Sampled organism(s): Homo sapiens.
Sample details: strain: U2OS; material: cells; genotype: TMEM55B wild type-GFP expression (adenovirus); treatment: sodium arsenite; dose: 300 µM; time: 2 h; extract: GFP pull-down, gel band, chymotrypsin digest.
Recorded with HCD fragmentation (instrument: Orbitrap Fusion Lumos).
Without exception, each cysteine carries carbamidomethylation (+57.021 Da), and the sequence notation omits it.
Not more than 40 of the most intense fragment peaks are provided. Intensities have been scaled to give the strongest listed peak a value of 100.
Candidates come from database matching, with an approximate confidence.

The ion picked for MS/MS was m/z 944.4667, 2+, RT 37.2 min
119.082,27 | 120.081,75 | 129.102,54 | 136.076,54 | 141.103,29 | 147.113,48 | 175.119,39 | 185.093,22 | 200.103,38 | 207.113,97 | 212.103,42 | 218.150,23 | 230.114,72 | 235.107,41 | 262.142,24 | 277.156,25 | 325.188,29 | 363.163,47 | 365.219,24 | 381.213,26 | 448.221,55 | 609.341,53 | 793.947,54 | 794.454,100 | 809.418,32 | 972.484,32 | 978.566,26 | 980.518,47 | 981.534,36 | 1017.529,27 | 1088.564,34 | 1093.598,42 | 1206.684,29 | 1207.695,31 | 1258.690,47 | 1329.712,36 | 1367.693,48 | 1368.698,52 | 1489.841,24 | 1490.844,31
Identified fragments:
mz,ion
120.081,imm. F
129.102,y1-H2O+
136.076,imm. Y
147.113,y1+
207.113,a2+
235.107,b2+
262.142,y2+
325.188,internal PNL
363.163,b3+
448.221,y3+
809.418,y6+
972.484,y7+
1367.693,y11+
1368.698,y11+ 13C
Sequence: SFQASPNLAYTFIWDK
Conf.: 99%
Runners-up: nothing close
PTMs: none
Explained intensity: 41%
Cleavages seen: 8 of 15
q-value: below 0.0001
Measured neutral mass: 1886.919 Da
Probably co-isolated: TQAPPSVILGVTNPFFAK, charge 2, m/z 944.02; its peaks: y2+ 218.150, b2+ 230.114, y3+ 365.219, y5+ 609.341, y9+ 980.518, y10+ 1093.598, y11+ 1206.684, y14+ 1489.841